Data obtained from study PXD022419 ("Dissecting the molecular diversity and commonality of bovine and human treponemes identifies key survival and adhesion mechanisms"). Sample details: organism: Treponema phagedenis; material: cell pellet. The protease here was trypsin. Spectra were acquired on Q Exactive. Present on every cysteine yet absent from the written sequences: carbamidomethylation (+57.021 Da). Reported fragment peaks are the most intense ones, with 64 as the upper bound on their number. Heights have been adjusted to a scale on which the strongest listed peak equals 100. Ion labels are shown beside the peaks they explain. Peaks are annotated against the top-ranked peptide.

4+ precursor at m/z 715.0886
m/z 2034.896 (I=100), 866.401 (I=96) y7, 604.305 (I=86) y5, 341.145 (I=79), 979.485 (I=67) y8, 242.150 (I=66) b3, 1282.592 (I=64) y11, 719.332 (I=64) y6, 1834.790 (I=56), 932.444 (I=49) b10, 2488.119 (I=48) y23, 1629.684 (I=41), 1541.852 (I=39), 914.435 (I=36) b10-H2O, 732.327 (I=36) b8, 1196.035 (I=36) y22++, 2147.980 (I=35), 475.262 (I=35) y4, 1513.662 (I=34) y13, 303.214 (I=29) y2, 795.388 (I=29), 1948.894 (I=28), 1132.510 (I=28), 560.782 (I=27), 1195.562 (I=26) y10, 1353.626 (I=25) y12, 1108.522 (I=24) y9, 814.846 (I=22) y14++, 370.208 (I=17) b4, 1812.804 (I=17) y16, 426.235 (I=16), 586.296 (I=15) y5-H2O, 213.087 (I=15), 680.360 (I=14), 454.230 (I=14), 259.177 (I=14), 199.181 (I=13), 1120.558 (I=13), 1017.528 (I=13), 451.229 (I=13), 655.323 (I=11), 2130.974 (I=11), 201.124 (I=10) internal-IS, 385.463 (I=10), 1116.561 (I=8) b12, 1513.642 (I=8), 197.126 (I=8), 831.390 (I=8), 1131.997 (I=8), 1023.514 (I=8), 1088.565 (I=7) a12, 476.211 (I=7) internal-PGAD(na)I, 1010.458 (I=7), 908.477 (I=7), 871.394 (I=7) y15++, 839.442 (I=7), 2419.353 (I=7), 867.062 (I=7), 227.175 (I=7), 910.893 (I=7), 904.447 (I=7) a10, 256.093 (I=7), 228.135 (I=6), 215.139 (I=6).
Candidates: {"AGLQPGADISIALDCASSELFDEGDRK plus a sodium ion in place of a proton (+21.982 Da), site not determined": 0.90}
Protein match: Enolase (eno, A0AAE6M6D2)
Residues: 228-254
Neutral mass: 2856.325 Da